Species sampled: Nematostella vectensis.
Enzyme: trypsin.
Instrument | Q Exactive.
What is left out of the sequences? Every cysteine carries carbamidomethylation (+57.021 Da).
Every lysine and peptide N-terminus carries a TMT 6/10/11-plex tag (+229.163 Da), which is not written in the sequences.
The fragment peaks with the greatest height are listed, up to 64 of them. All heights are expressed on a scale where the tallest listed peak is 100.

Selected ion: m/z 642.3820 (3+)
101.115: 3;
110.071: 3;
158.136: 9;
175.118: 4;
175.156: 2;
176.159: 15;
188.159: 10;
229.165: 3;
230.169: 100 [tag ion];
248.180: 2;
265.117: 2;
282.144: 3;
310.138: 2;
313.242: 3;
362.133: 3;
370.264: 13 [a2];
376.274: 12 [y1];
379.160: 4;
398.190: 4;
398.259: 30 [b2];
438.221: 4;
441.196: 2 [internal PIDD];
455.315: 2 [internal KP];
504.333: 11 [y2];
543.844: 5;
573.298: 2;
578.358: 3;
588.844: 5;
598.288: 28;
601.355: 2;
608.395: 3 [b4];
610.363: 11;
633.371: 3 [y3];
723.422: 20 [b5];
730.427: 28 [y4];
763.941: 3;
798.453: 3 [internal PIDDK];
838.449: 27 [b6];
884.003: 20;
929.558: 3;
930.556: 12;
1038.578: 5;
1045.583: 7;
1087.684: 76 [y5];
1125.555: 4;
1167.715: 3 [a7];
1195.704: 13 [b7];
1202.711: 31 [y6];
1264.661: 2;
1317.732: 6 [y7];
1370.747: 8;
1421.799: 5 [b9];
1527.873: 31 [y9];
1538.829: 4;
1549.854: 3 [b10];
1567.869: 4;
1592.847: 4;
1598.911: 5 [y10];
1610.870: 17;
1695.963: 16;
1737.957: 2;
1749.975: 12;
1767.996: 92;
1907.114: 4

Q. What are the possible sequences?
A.
  PAPIDDKPEQK - confident

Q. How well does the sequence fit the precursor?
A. Theoretical m/z 642.3819; mass error +0.2 ppm.

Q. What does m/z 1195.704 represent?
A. m/z 1195.704 is labelled b7, which refers to the first 7 residues (PAPIDDK), charge 1+.

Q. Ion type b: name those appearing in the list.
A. b2, b4, b5, b6, b7, b9 and b10.